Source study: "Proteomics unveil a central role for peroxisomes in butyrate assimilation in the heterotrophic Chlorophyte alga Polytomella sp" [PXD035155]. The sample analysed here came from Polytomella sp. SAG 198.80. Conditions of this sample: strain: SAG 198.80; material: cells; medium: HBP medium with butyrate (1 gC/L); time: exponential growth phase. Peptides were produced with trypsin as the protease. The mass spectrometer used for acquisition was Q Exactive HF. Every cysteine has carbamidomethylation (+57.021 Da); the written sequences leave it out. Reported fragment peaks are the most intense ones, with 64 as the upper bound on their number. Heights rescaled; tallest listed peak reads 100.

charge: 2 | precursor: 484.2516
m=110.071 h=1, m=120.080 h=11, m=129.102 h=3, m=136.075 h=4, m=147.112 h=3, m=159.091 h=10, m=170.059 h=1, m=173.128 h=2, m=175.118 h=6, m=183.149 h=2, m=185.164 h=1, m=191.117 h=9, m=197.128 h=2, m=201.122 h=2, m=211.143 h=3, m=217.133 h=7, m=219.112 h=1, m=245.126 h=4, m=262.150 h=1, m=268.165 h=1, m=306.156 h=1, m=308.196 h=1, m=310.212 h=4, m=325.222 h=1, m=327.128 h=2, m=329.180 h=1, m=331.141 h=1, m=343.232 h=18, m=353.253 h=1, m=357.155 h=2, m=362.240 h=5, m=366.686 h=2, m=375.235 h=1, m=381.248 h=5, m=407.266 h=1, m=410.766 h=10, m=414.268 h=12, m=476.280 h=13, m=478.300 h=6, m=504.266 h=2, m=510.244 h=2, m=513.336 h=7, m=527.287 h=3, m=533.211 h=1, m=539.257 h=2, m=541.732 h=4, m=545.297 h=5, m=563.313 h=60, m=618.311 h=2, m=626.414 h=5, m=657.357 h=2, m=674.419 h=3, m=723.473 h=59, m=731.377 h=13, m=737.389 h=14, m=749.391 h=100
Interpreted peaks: 120.080 is F immonium | 159.091 is W immonium | 173.128 is internal LS-CO | 175.118 is y1 | 191.117 is a2 | 201.122 is internal LS | 219.112 is b2 | 245.126 is y2-NH3 | 262.150 is y2 | 366.686 is y6-NH3++ | 375.235 is y3 | 476.280 is y4 | 545.297 is y5-H2O | 563.313 is y5 | 731.377 is y6-H2O | 749.391 is y6
Best match: AFWSTLSR
Probability correct: 99%
Lower-ranked matches: none
Error: -3.8 ppm
Observed mass: 966.489 Da
Order not fixed by the main ion series: A1-F2